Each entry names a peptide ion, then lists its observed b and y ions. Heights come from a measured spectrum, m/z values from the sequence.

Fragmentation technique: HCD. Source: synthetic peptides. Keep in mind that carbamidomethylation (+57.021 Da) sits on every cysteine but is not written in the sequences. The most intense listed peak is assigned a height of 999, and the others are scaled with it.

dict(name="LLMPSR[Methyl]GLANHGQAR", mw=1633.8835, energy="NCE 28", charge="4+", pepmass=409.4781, peakList=[(175.119,110,"y1"),(227.175,190,"b2"),(246.156,20,"y2"),(284.651,240,"y5²⁺"),(341.673,10,"y6²⁺"),(374.215,50,"y3"),(402.225,10,"b11³⁺"),(421.233,160,"b12³⁺"),(426.566,559,"y12³⁺"),(431.236,450,"y4"),(462.244,20,"y9²⁺"),(470.246,440,"y13³⁺"),(507.940,20,"y14³⁺"),(568.295,100,"y5"),(590.818,60,"y11²⁺"),(631.345,140,"b12²⁺"),(639.345,999,"y12²⁺"),(682.338,60,"y6"),(704.865,60,"y13²⁺"),(923.481,20,"y9")])

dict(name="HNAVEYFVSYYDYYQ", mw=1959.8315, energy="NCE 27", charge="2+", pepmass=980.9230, peakList=[(147.076,659,"y1"),(252.109,80,"b2"),(310.140,999,"y2"),(323.146,70,"b3"),(422.215,180,"b4"),(431.198,40,"b7²⁺"),(473.203,120,"y3"),(480.732,50,"b8²⁺"),(524.248,50,"b9²⁺"),(551.257,210,"b5"),(588.230,70,"y4"),(605.780,20,"b10²⁺"),(687.312,30,"b11²⁺"),(714.321,290,"b6"),(751.293,100,"y5"),(826.357,20,"b13²⁺"),(861.389,410,"b7"),(914.357,40,"y6"),(960.457,739,"b8"),(1001.389,50,"y7"),(1047.489,240,"b9"),(1100.457,20,"y8"),(1210.553,200,"b10"),(1247.526,10,"y9"),(1373.616,170,"b11"),(1488.643,450,"b12"),(1651.706,370,"b13"),(1814.770,140,"b14")])

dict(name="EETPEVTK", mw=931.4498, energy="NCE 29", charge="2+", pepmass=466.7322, peakList=[(147.113,210,"y1"),(248.160,240,"y2"),(259.092,100,"b2"),(287.166,430,"y5²⁺"),(337.690,140,"y6²⁺"),(347.229,170,"y3"),(476.271,160,"y4"),(573.324,999,"y5"),(674.372,360,"y6"),(803.415,50,"y7")])

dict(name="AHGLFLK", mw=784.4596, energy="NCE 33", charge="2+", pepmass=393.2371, peakList=[(147.113,899,"y1"),(209.103,999,"b2"),(260.197,450,"y2"),(266.125,480,"b3"),(357.719,599,"y6²⁺"),(379.209,450,"b4"),(407.265,200,"y3"),(520.349,50,"y4"),(526.277,390,"b5"),(577.371,559,"y5"),(639.361,30,"b6"),(714.430,50,"y6")])

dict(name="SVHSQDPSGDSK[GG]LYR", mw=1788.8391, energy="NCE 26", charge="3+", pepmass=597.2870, peakList=[(175.119,80,"y1"),(187.108,40,"b2"),(324.167,130,"b3"),(327.646,30,"b6²⁺"),(338.182,150,"y2"),(347.206,50,"y4²⁺"),(376.172,80,"b7²⁺"),(390.722,120,"y5²⁺"),(419.688,40,"b8²⁺"),(448.235,40,"y6²⁺"),(451.266,180,"y3"),(476.746,80,"y7²⁺"),(505.712,50,"b10²⁺"),(539.257,40,"b5"),(549.228,20,"b11²⁺"),(568.788,999,"y9²⁺"),(626.302,60,"y10²⁺"),(654.284,679,"b6"),(670.297,30,"b12²⁺"),(693.404,70,"y4"),(726.839,60,"b13²⁺"),(733.847,130,"y12²⁺"),(751.337,20,"b7"),(780.436,150,"y5"),(802.377,190,"y13²⁺"),(808.371,30,"b14²⁺"),(838.369,80,"b8"),(895.463,100,"y6"),(952.485,260,"y7"),(1010.417,100,"b10"),(1039.517,120,"y8"),(1097.449,30,"b11"),(1136.569,60,"y9"),(1251.596,20,"y10")])

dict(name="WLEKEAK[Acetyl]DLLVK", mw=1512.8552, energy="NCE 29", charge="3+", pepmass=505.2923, peakList=[(147.113,360,"y1"),(246.181,210,"y2"),(300.171,30,"b2"),(359.265,100,"y3"),(379.245,20,"y6²⁺"),(414.763,30,"y7²⁺"),(472.349,150,"y4"),(521.764,20,"b8²⁺"),(543.332,350,"y9²⁺"),(587.376,250,"y5"),(607.853,569,"y10²⁺"),(664.395,999,"y11²⁺"),(684.382,30,"b11²⁺"),(757.482,80,"y6"),(828.519,160,"y7"),(957.562,230,"y8"),(1085.656,70,"y9")])

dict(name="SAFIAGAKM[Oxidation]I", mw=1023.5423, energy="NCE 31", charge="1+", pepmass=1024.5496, peakList=[(159.076,40,"b2"),(279.137,320,"y2"),(306.145,999,"b3"),(407.232,689,"y3"),(419.229,370,"b4"),(478.269,160,"y4"),(490.266,210,"b5"),(535.291,430,"y5"),(547.287,260,"b6"),(606.328,380,"y6"),(618.325,490,"b7"),(719.412,110,"y7"),(746.420,140,"b8"),(893.455,200,"b9")])

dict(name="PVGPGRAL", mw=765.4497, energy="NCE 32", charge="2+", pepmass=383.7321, peakList=[(197.128,90,"b2"),(254.150,30,"b3"),(257.161,40,"y5²⁺"),(416.262,30,"y4"),(513.314,130,"y5"),(570.336,999,"y6"),(669.404,400,"y7")])

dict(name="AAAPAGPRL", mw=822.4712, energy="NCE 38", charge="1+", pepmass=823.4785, peakList=[(143.081,999,"b2"),(214.119,888,"b3"),(311.171,999,"b4"),(385.256,555,"y3"),(439.230,444,"b6"),(442.277,555,"y4"),(610.367,888,"y6"),(692.384,555,"b8")])

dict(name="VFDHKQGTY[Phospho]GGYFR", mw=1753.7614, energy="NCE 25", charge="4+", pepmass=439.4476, peakList=[(161.597,30,"y2²⁺"),(175.119,110,"y1"),(243.129,150,"y3²⁺"),(247.144,40,"b2"),(300.150,20,"y5²⁺"),(305.156,50,"b8³⁺"),(322.187,999,"y2"),(362.171,30,"b3"),(386.166,30,"b9³⁺"),(405.173,20,"b10³⁺"),(457.230,20,"b8²⁺"),(465.206,90,"y11³⁺"),(472.189,20,"y7²⁺"),(485.251,270,"y3"),(499.230,20,"b4"),(503.549,120,"y12³⁺"),(542.272,130,"y4"),(552.572,589,"y13³⁺"),(578.745,30,"b9²⁺"),(599.294,160,"y5"),(607.255,160,"b10²⁺"),(628.777,50,"y10²⁺"),(635.766,370,"b11²⁺"),(697.306,50,"y11²⁺"),(754.820,20,"y12²⁺"),(812.405,10,"b7"),(842.323,40,"y6")])

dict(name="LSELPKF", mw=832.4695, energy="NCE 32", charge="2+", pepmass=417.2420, peakList=[(166.086,50,"y1"),(201.123,150,"b2"),(294.181,190,"y2"),(330.166,70,"b3"),(391.234,999,"y3"),(504.318,150,"y4"),(633.361,90,"y5"),(720.393,350,"y6")])

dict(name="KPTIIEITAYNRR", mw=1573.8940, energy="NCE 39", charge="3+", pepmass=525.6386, peakList=[(175.119,40,"y1"),(226.155,170,"b2"),(340.185,20,"y5²⁺"),(390.709,30,"y6²⁺"),(440.287,10,"b4"),(447.251,210,"y7²⁺"),(511.773,130,"y8²⁺"),(568.315,320,"y9²⁺"),(608.326,20,"y4"),(624.857,629,"y10²⁺"),(675.380,679,"y11²⁺"),(679.363,20,"y5"),(682.413,20,"b6"),(723.907,999,"y12²⁺"),(780.411,40,"y6"),(893.495,30,"y7"),(1022.538,40,"y8"),(1135.622,30,"y9")])

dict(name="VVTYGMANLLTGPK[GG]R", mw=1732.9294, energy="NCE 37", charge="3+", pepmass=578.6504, peakList=[(175.119,150,"y1"),(199.144,250,"b2"),(257.658,40,"y3²⁺"),(286.169,10,"y4²⁺"),(300.192,50,"b3"),(336.693,20,"y5²⁺"),(417.257,20,"y2"),(514.310,180,"y3"),(520.277,20,"b5"),(571.331,519,"y4"),(651.317,20,"b6"),(672.379,999,"y5"),(722.354,20,"b7"),(785.463,480,"y6"),(836.397,20,"b8"),(898.547,130,"y7"),(949.481,20,"b9"),(1012.590,170,"y8"),(1083.627,160,"y9"),(1214.667,20,"y10"),(1271.689,90,"y11")])

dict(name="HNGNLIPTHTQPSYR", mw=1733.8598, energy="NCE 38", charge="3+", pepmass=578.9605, peakList=[(175.119,999,"y1"),(252.109,260,"b2"),(338.182,60,"y2"),(423.173,270,"b4"),(444.720,140,"y7²⁺"),(495.244,70,"y8²⁺"),(522.267,509,"y4"),(536.258,519,"b5"),(543.770,110,"y9²⁺"),(649.342,310,"b6"),(650.326,270,"y5"),(751.373,519,"y6"),(888.432,200,"y7"),(989.480,110,"y8"),(1086.533,709,"y9"),(1199.617,70,"y10")])